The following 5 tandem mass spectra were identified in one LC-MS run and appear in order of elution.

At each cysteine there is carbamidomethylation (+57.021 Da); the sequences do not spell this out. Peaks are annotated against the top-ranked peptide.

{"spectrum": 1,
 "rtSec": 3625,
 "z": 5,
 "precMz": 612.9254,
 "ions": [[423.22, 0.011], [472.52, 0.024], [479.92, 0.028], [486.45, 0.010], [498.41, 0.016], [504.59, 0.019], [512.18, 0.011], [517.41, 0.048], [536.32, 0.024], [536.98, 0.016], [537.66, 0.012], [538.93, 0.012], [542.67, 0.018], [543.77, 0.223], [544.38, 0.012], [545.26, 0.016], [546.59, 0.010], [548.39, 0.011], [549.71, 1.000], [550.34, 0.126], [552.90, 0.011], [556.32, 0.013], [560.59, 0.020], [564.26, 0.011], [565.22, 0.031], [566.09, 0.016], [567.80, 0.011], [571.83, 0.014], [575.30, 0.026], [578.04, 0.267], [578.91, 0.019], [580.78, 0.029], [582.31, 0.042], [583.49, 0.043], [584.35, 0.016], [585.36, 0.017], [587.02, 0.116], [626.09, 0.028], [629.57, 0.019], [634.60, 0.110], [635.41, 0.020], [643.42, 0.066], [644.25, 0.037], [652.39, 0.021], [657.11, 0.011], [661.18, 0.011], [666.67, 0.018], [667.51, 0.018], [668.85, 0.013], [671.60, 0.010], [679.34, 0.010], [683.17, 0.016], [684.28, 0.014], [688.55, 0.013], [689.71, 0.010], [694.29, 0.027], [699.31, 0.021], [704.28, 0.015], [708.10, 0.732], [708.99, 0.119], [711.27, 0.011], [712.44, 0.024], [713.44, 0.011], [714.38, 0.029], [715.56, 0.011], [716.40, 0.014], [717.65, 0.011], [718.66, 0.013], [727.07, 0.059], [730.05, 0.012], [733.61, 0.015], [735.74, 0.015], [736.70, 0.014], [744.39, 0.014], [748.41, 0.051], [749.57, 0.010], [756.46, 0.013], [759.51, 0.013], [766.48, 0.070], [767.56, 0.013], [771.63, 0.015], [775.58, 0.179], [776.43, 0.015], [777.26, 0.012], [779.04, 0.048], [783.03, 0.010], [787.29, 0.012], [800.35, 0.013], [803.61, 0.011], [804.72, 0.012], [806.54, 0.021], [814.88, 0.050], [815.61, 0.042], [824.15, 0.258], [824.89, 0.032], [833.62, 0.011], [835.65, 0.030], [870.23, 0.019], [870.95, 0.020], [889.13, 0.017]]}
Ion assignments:
- y15-H2O 3+, 543.77
- y15 3+, 549.71
- b10-H2O 2+, 578.04
- b10 2+, 587.02
- b11-H2O 2+, 634.60
- b12 2+, 708.10
- y13 2+, 727.07
- b6, 748.41
- b6 isotope, 749.57
- y14 2+, 775.58
- y15 2+, 824.15
Peptide call: LRVEHLPLLTIEPPSDSSVELSDRSDR
Match confidence: near certain, 99%
Other candidates: n/a
Modifications: none | Formula: C131H218N38O46 | Intensity explained: 61% | Residues the ladder does not order: L1-L6, P7-T10, I11-E12, S15-R27

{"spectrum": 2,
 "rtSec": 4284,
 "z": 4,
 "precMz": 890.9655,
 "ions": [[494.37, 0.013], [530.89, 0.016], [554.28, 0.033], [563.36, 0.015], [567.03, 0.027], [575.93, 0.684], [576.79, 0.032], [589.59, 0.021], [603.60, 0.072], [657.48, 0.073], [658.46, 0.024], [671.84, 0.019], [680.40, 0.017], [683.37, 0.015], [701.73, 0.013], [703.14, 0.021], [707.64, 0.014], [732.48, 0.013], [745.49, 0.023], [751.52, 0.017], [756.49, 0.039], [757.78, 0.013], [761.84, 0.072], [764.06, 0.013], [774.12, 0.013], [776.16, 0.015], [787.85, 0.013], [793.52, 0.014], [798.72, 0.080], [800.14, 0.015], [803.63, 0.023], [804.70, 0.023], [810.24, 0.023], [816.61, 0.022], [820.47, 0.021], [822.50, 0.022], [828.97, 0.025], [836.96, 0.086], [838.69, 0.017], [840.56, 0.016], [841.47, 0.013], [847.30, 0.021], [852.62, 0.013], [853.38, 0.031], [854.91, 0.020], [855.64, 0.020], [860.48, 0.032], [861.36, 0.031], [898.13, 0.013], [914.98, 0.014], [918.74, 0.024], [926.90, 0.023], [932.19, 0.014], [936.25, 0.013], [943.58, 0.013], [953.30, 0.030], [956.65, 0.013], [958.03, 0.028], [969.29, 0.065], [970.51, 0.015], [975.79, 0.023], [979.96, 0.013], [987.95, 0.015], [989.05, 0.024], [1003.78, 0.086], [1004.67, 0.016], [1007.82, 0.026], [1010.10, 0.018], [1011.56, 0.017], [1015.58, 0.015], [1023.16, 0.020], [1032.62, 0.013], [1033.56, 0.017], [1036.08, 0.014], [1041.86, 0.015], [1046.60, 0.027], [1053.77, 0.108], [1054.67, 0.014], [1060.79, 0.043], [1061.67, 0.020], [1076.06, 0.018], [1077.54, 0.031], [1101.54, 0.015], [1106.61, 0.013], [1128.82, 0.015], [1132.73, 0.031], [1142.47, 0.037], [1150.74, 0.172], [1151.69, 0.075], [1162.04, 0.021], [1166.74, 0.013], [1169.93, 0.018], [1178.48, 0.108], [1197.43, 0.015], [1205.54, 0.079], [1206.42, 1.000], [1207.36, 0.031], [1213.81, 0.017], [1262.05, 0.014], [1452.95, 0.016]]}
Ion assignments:
- y12 2+, 575.93
- y7, 657.48
- y7 isotope, 658.46
- b6, 745.49
- y8, 756.49
- b20-H2O 3+, 798.72
- b21 3+, 836.96
- b7, 860.48
- b17 2+, 1003.78
- b8, 1046.60
- y11, 1053.77
- y11 isotope, 1054.67
- b18 2+, 1060.79
- y12-H2O, 1132.73
- y12, 1150.74
- y12 isotope, 1151.69
- y23 2+, 1178.48
- b20 2+, 1206.42
Peptide call: RTIQFVDWCPTGFKVGINYQPPTVVPGGDLAK
Match confidence: near certain, 99%
Other candidates: n/a
Modifications: only the fixed ones | Formula: C164H250N42O45S | Intensity explained: 61% | Residues the ladder does not order: R1-V6, P10-I17, Y19-Q20, P22-V24, P26-K32

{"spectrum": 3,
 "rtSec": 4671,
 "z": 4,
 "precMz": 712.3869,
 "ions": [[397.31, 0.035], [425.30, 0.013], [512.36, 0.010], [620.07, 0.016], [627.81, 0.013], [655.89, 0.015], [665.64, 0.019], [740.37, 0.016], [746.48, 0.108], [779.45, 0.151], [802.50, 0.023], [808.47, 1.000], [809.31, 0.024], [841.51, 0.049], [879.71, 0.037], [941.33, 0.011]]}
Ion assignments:
- a4, 397.31
- b4, 425.30
- b7, 740.37
- y19 3+, 746.48
- y20 3+, 779.45
- y21 3+, 808.47
- y22 3+, 841.51
- y23 3+, 879.71
Peptide call: (pyro)-QVDVSVELLASLKQDLVHKEQELSR
Match confidence: very likely, 90%
Other candidates: n/a
Modifications: cyclisation to pyroglutamate on the N-terminus | Formula: C124H208N34O42 | Intensity explained: 92% | Residues the ladder does not order: Q1-V2, L8-R25

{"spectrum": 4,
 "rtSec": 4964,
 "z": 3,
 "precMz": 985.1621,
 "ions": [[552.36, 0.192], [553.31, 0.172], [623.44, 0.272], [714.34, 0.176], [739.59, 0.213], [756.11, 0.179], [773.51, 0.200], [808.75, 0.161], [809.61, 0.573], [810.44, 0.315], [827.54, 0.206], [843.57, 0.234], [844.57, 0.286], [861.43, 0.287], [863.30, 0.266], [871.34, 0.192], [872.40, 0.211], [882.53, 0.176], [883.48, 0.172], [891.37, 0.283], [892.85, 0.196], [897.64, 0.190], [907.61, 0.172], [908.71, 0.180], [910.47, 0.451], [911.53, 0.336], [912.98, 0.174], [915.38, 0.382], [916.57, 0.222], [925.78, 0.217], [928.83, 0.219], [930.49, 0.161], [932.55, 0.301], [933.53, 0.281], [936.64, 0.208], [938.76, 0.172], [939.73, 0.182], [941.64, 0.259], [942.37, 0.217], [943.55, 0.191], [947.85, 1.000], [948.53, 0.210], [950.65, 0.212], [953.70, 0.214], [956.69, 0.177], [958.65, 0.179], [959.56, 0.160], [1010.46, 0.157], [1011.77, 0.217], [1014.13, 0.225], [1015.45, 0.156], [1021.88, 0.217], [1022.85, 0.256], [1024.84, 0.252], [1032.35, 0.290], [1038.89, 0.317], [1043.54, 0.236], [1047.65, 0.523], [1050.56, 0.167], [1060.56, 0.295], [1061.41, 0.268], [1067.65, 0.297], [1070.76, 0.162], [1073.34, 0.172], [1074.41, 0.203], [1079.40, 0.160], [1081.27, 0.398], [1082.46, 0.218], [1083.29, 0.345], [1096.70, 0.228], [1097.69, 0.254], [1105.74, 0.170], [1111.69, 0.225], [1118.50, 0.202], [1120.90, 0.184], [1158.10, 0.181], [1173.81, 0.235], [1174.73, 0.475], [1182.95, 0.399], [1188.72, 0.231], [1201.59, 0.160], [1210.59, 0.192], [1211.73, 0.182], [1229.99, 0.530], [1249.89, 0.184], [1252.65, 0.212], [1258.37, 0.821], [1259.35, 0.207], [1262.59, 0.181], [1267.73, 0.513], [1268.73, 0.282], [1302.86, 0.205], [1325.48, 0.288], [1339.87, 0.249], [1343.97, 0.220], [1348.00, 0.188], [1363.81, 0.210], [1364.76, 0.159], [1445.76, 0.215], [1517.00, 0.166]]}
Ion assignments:
- y4, 552.36
- y5, 623.44
- b16 2+, 808.75
- y6, 809.61
- y6 isotope, 810.44
- b8, 861.43
- y7, 910.47
- y7 isotope, 911.53
- b9, 932.55
- y16 2+, 947.85
- y18 2+, 1011.77
- b20 2+, 1022.85
- b11-NH3, 1043.54
- b11, 1060.56
- y8, 1096.70
- y22 2+, 1182.95
- y9, 1210.59
- y9 isotope, 1211.73
- y10, 1267.73
- y10 isotope, 1268.73
Peptide call: NFNTLEAAAGALQNLSAGNWTWATYIR
Match confidence: near certain, 99%
Other candidates: n/a
Modifications: none | Formula: C133H197N37O40 | Intensity explained: 26% | Organism: Mus musculus | Residues the ladder does not order: N1-L5, E6-A8, G10-A11, L12-S16, T24-R27

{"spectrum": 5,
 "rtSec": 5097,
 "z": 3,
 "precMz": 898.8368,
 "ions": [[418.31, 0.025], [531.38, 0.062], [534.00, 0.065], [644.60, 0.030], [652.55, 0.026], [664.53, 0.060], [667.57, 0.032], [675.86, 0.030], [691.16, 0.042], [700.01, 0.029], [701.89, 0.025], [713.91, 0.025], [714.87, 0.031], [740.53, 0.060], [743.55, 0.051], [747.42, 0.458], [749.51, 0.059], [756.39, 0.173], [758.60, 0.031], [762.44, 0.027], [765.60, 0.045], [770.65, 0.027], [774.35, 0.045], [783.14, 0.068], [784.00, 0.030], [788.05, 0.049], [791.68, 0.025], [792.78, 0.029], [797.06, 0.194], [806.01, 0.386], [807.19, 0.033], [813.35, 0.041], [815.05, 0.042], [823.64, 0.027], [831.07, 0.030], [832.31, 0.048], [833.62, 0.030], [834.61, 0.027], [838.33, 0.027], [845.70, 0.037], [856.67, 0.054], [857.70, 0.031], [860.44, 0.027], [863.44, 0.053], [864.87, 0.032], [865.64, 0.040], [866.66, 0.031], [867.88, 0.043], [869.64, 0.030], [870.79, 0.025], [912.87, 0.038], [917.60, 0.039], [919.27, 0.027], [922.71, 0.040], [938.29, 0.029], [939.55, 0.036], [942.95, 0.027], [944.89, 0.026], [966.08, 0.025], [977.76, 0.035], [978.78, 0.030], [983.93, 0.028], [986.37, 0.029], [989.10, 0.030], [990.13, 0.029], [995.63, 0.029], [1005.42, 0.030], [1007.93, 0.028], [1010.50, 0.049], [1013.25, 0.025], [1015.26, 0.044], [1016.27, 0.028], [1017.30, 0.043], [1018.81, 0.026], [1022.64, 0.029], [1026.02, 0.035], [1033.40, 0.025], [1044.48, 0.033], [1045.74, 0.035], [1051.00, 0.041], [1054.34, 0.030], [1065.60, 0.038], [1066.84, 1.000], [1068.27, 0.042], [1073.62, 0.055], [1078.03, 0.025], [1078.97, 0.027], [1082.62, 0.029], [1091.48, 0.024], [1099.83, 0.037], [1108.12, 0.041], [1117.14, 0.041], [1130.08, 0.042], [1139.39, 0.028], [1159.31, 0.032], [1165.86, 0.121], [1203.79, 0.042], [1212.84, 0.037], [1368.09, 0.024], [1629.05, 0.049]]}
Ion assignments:
- y4, 418.31
- y5, 531.38
- y7, 743.55
- b14-H2O 2+, 756.39
- b15-H2O 2+, 806.01
- b15 2+, 815.05
- y8, 856.67
- y8 isotope, 857.70
- y10, 1066.84
- y11, 1165.86
- b22 2+, 1203.79
Peptide call: AIIDHISDSFLDTTVPLLVLIEAAK
Match confidence: near certain, 99%
Other candidates: n/a
Modifications: none | Formula: C124H204N28O38 | Intensity explained: 35% | Residues the ladder does not order: A1-T14, P16-L17, V19-L20, A23-K25

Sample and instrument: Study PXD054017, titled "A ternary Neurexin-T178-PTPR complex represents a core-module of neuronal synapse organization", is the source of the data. Species listed for the study: Mus musculus and Rattus norvegicus. Sample conditions: material: brain membrane fraction; treatment: affinity purification with anti-RTN4R; method: Orbitrap Elite, CID top10. Proteins were digested with trypsin. Fragment masses are of low resolution, good to about 0.5 m/z.